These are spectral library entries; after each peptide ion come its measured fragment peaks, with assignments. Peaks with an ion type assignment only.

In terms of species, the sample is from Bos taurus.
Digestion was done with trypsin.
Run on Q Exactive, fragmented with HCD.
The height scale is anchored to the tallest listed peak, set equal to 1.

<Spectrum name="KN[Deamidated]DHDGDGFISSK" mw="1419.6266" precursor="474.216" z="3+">
<peaks>
  <peak mz="147.11" rel_int="1.000" ion="y1"/>
  <peak mz="321.18" rel_int="0.851" ion="y3"/>
  <peak mz="646.77" rel_int="0.835" ion="y12++"/>
  <peak mz="468.54" rel_int="0.597" ion="precursor-NH3+++"/>
  <peak mz="638.36" rel_int="0.519" ion="y6"/>
  <peak mz="810.41" rel_int="0.459" ion="y8"/>
  <peak mz="234.15" rel_int="0.434" ion="y2"/>
  <peak mz="297.61" rel_int="0.387" ion="b5-NH3++"/>
  <peak mz="589.26" rel_int="0.374" ion="y11++"/>
  <peak mz="925.43" rel_int="0.344" ion="y9"/>
  <peak mz="434.26" rel_int="0.337" ion="y4"/>
  <peak mz="637.77" rel_int="0.252" ion="b12++"/>
  <peak mz="383.64" rel_int="0.226" ion="b7-NH3++"/>
  <peak mz="970.35" rel_int="0.205" ion="b9-NH3"/>
  <peak mz="531.75" rel_int="0.202" ion="y10++"/>
  <peak mz="987.39" rel_int="0.186" ion="b9"/>
  <peak mz="240.10" rel_int="0.182" ion="b4-NH3++"/>
  <peak mz="368.12" rel_int="0.182" ion="internal N[Deamidated]DH"/>
  <peak mz="326.12" rel_int="0.179" ion="b6-NH3++"/>
  <peak mz="248.61" rel_int="0.178" ion="b4++"/>
  <peak mz="580.26" rel_int="0.175" ion="y11-H2O++"/>
  <peak mz="483.15" rel_int="0.173" ion="internal N[Deamidated]DHD"/>
  <peak mz="494.19" rel_int="0.170" ion="b9++"/>
  <peak mz="753.38" rel_int="0.157" ion="y7"/>
  <peak mz="216.14" rel_int="0.139" ion="a2"/>
  <peak mz="792.40" rel_int="0.136" ion="y8-H2O"/>
</peaks>
</Spectrum>
How sure: 98%